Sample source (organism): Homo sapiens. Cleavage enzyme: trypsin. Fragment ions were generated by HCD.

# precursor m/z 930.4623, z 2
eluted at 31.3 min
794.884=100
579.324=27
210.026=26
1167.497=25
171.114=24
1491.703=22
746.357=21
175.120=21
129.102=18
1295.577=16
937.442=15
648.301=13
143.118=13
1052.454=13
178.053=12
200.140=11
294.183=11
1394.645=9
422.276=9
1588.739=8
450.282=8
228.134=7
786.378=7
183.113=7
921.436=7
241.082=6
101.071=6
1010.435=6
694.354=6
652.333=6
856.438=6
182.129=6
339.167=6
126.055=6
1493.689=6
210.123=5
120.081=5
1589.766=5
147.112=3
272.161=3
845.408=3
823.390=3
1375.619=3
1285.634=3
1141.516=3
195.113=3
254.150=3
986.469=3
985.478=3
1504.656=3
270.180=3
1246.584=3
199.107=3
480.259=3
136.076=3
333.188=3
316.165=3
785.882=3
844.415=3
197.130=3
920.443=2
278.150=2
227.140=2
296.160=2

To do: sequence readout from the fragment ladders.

Given a precursor m/z of 930.4623 and a charge of 2+, the neutral mass equals 1858.910 Da.

With water plus a proton (19.018) as the starting point, the y ladder from the C-terminus reads:
y1 175.120: +156.102 = R
y3 333.188: +158.068 = a gap that could be A + S, or G + T
y4 480.259: +147.071 = F
y5 579.324: +99.065 = V
y6 694.354: +115.030 = D
y7 823.390: +129.036 = E
y8 937.442: +114.052 = N
y9 1052.454: +115.012 = D
y10 1167.497: +115.043 = D
y11 1295.577: +128.080 = K
y12 1394.645: +99.068 = V
y13 1491.703: +97.058 = P
y14 1588.739: +97.036 = P
End of the y ladder to MH+: 271.18 = a gap, left open

b ions, from the N-terminus, starting at a proton (1.007):
b2 171.114: +170.107 = a gap that could be A + V, or G + L/I
b3 272.161: +101.047 = T

Result: <gap 170.107>TPPVKDDNEDVF<gap 158.068>R, incomplete where a mass is shown.

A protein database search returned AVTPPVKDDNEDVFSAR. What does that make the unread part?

AV accounts for the 170.107 gap (calc. 170.106).
SA accounts for the 158.068 gap (calc. 158.069).
Calculated mass 1858.906 Da; observed 1858.910 Da.

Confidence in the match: 99%
Marked peaks: y14++ = 794.884, y5 = 579.324, y10 = 1167.497, b2 = 171.114, y13 = 1491.703, y13++ = 746.357, y1 = 175.120, y11 = 1295.577, y8 = 937.442, y11++ = 648.301, a2 = 143.118, y9 = 1052.454, int(PPV) = 294.183, y12 = 1394.645, int(PPVK) = 422.276, y14 = 1588.739, y14-NH3++ = 786.378, y6 = 694.354, int(PPVKDD) = 652.333, imm. F = 120.081, b3 = 272.161, y15++ = 845.408, y7 = 823.390, int(PP) = 195.113, b3-H2O = 254.150, int(TP) = 199.107, y4 = 480.259, y3 = 333.188, y3-NH3 = 316.165, y14-H2O++ = 785.882, int(PV) = 197.130, int(TPP-H2O) = 278.150, int(TPP) = 296.160